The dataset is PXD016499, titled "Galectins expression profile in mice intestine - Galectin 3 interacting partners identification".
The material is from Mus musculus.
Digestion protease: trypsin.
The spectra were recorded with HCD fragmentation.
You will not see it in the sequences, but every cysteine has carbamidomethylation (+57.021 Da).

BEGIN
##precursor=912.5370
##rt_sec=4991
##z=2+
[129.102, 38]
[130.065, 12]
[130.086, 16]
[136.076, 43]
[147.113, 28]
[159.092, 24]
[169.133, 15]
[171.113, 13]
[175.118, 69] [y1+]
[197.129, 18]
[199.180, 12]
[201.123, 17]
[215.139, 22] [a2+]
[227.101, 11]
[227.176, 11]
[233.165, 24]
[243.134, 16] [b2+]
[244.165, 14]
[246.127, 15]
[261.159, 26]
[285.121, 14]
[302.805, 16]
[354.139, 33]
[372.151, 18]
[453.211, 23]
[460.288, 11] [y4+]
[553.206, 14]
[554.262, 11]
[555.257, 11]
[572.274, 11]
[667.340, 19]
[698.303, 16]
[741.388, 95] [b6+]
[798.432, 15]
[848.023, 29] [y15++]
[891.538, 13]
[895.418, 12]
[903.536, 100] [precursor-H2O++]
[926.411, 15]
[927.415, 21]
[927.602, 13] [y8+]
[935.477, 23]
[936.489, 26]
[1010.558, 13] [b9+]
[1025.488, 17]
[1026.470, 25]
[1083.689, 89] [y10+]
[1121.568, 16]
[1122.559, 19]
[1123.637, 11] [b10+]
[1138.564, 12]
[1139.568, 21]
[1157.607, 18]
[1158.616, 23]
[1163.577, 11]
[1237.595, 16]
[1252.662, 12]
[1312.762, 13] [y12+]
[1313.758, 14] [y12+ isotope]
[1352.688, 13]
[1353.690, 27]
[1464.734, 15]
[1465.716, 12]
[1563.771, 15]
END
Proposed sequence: EIIRNDGVLLLQALTR
Estimated confidence: high, 99%
Mods: none
Monoisotopic mass: 1823.0629 Da
Precursor error: -1.9 ppm
Matched intensity: 35%
Bonds covered: 9 of 15
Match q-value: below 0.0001
Source protein: General vesicular transport factor p115 (Uso1, Q9Z1Z0)
Organism: Mus musculus
Observed mass: 1823.059 Da
Order not shown by the fragments: I3-R4, N5-D6, G7-V8, L11-Q12, A13-T15